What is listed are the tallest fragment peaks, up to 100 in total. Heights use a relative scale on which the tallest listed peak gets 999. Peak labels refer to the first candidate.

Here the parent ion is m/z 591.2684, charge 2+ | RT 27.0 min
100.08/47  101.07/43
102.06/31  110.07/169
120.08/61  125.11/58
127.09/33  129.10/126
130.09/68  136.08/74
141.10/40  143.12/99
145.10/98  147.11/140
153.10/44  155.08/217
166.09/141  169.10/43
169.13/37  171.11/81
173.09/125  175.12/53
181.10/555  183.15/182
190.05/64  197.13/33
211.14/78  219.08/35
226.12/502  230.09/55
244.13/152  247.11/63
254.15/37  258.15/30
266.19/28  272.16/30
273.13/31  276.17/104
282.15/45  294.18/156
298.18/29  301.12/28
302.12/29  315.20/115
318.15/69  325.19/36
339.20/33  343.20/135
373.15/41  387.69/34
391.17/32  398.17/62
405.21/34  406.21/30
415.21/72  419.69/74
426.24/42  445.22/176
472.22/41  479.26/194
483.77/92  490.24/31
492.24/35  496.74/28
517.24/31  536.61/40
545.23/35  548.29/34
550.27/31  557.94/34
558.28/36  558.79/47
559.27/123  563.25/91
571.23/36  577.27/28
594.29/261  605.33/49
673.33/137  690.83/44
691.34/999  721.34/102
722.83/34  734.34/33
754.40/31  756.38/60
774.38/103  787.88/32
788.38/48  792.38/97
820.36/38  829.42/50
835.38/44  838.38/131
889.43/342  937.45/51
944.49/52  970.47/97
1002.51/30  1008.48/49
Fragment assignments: {"175.12": "y1", "276.17": "y2", "405.21": "y3", "492.24": "y4", "605.33": "y5", "829.42": "y7", "415.21": "y7^2", "496.74": "y8^2", "190.05": "b1", "406.21": "y7-H2O^2", "559.27": "prec-CH4SO^2", "102.06": "immonium E", "110.07": "immonium H", "136.08": "immonium Y"}
Proposed peptide: [Acetyl]-M[Oxidation]YHSLSETR [90%]
Calculated monoisotopic mass: 1180.5183 Da
Error: +3.4 ppm
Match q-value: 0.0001
Probable second peptide in the scan: ATAVM[Oxidation]PDGQFK, 2+, precursor 590.79. Ions: y1 147.11, b2 173.09, b3 244.13, y2 294.18, b4 343.20, y4 479.26, b5 490.24, y5 594.29, y6 691.34, y7 838.38, y8 937.45, y9 1008.48

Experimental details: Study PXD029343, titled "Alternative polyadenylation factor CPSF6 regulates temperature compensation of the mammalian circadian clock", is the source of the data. The sample analysed here came from Homo sapiens. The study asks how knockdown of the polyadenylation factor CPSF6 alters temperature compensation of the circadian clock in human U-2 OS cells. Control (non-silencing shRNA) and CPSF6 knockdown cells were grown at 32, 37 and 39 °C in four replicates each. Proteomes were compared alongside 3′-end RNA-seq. Experimental condition: strain: U-2 OS; material: cells. Proteins were subjected to digestion with trypsin. The measurements used Q Exactive HF as the mass spectrometer and HCD for fragmentation.